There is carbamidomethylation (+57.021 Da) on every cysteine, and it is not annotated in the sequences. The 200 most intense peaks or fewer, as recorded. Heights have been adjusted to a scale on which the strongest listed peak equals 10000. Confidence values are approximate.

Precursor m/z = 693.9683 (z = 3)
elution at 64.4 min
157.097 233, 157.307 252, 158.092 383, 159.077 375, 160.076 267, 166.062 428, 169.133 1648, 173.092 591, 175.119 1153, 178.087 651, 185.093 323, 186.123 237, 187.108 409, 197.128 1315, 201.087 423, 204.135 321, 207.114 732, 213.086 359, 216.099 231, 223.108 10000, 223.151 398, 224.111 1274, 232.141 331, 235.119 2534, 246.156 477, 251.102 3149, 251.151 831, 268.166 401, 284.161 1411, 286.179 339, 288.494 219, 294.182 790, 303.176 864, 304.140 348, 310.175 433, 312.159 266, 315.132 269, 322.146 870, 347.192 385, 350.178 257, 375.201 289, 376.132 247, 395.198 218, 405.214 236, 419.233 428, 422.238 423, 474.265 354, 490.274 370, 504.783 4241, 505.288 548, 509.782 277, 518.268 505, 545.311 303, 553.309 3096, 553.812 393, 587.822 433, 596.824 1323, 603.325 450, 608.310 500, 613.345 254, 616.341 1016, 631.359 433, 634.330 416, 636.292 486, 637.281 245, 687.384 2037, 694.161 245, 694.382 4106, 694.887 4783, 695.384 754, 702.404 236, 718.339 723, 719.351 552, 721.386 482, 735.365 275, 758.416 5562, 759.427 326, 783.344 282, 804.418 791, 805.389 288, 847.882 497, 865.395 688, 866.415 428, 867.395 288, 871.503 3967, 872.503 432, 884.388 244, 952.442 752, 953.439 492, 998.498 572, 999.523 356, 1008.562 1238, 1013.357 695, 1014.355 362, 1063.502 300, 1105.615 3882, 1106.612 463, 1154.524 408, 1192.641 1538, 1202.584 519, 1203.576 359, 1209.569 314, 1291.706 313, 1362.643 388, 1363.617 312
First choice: SYASSGTCGFGHM[+15.9949]LGEQFK
Probability: 0.80
Competing matches: nothing close
Identified fragments: 223.11 a2, 224.11 a2 isotope, 251.10 b2, 294.18 y2, 315.13 int. GEQ, 405.21 y3-NH3, 422.24 y3, 721.39 y6, 804.42 y7-CH4SO, 998.50 y9-CH4SO, 1209.57 y10

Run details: Sample source (organism): Cupriavidus metallidurans CH34. Sample conditions: medium: Tris-buffered mineral salt medium with sodium gluconate. Protein digestion was performed with trypsin. How were the spectra acquired? On Orbitrap Exploris 480, using HCD.